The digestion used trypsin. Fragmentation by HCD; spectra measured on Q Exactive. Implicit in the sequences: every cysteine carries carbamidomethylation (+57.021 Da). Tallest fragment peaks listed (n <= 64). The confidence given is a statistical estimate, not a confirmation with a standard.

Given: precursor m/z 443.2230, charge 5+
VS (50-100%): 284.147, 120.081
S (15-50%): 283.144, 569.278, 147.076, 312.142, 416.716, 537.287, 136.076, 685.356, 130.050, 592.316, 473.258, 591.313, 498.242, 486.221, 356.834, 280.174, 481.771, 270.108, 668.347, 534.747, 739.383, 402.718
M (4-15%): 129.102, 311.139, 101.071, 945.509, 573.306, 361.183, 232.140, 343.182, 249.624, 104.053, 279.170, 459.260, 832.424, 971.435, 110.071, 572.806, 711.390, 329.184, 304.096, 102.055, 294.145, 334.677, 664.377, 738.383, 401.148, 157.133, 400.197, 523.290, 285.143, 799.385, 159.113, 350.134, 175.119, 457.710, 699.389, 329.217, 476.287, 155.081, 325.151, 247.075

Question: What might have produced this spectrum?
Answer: FFRPHFLQAPGDMVAHEGR
Certainty: 99%

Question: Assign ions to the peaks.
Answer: 120.081 F immonium | 569.278 y5 | 416.716 b6++ | 537.287 b8++ | 685.356 b5 | 473.258 b7++ | 498.242 y4 | 486.221 y9++ | 356.834 y10+++ | 270.108 internal PGD | 668.347 y6 | 534.747 y10++ | 101.071 Q immonium | 945.509 b7 | 573.306 b9++ isotope | 361.183 y3 | 232.140 y2 | 343.182 b5++ | 249.624 y4++ | 104.053 M immonium | 832.424 b6 | 971.435 y9 | 110.071 H immonium | 572.806 b9++ | 304.096 internal GDM | 102.055 E immonium | 334.677 y6++ | 401.148 internal PGDM | 400.197 y7++ | 285.143 y5++ | 799.385 y7 | 175.119 y1 | 457.710 y8++ | 155.081 internal PG | 247.075 internal DM

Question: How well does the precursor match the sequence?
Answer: Since the calculated m/z is 443.2232, the error works out to -0.4 ppm.

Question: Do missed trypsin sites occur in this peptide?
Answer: It has none.